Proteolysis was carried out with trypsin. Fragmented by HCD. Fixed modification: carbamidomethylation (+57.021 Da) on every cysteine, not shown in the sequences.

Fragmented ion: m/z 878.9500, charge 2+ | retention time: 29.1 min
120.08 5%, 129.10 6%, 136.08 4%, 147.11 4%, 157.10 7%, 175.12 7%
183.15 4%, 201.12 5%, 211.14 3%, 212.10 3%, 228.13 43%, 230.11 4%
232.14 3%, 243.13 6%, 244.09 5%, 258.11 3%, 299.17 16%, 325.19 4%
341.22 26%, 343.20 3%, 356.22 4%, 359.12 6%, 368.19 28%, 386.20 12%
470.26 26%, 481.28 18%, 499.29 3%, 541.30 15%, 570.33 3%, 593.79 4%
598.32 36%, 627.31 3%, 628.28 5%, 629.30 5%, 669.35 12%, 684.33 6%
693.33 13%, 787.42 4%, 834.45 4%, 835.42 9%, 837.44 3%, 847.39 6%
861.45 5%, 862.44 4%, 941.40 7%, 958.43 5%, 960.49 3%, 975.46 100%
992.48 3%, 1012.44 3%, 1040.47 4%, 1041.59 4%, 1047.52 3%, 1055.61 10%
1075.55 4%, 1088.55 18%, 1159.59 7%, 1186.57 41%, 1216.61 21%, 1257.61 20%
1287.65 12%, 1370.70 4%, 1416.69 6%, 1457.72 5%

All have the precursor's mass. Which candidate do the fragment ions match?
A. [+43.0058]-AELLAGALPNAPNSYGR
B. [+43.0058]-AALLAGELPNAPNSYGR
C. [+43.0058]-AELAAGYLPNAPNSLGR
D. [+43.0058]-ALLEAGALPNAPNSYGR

Chosen: D ([+43.0058]-ALLEAGALPNAPNSYGR). Matched b and y ions stand at 13 for A, 7 for B, 3 for C and 15 for D.

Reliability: 99%
Fragment ions: y1 (175.12) | y2 (232.14) | y6 (693.33) | y9 (975.46) | y10 (1088.55) | y11 (1159.59) | y12 (1216.61) | y13 (1287.65) | y14 (1416.69) | b2 (228.13) | b3 (341.22) | b4 (470.26) | b5 (541.30) | b6 (598.32) | b7 (669.35) | y9-NH3 (958.43) | a6 (570.33) | internal-LP-CO (183.15) | internal-LP (211.14) | internal-PN (212.10) | internal-LE (243.13) | internal-EAG (258.11) | internal-LPN (325.19) | internal-LLE (356.22) | imm. Y (136.08)